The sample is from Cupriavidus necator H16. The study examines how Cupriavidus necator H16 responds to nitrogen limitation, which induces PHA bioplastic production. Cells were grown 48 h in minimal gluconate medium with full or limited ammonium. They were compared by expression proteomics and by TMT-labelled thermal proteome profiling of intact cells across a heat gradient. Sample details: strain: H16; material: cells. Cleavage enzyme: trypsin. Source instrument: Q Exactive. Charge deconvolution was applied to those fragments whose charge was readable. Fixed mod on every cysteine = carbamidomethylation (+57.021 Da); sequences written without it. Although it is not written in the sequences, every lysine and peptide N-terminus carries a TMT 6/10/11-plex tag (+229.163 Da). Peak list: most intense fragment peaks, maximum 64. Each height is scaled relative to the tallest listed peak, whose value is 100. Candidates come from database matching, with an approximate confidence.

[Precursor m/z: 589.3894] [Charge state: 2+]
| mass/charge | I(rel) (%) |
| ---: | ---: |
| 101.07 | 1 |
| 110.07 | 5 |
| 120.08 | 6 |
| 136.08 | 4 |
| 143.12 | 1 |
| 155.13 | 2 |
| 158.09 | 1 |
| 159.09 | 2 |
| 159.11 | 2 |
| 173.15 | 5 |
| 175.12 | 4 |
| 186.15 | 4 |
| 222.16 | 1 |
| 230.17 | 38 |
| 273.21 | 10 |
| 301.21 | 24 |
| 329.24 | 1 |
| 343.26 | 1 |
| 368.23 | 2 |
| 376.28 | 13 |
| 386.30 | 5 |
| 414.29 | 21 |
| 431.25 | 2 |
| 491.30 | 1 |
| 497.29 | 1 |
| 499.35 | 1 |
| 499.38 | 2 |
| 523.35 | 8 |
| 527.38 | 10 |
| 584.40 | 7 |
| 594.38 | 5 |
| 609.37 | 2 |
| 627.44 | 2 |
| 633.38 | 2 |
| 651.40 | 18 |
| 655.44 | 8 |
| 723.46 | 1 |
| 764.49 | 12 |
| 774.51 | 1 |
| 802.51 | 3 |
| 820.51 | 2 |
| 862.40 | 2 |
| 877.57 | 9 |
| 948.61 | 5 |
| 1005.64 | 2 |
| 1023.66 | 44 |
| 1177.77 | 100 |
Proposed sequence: ALLGAFK (prob. 0.99)
Theoretical neutral mass: 1176.7636 Da
Share of listed intensity explained: 75%
Bond coverage: 6 of 6
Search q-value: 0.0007
Taxon: Cupriavidus necator
Precursor neutral mass: 1176.764 Da
Ion assignments: immonium F = 120.08, cleaved tag = 230.17, a1 = 273.21, b1 = 301.21, y1 = 376.28, a2 = 386.30, b2 = 414.29, a3 = 499.38, y2 = 523.35, b3 = 527.38, b4 = 584.40, y3 = 594.38, a5 = 627.44, y4 = 651.40, b5 = 655.44, y5 = 764.49, a6 = 774.51, b6 = 802.51, y6 = 877.57, parent = 1177.77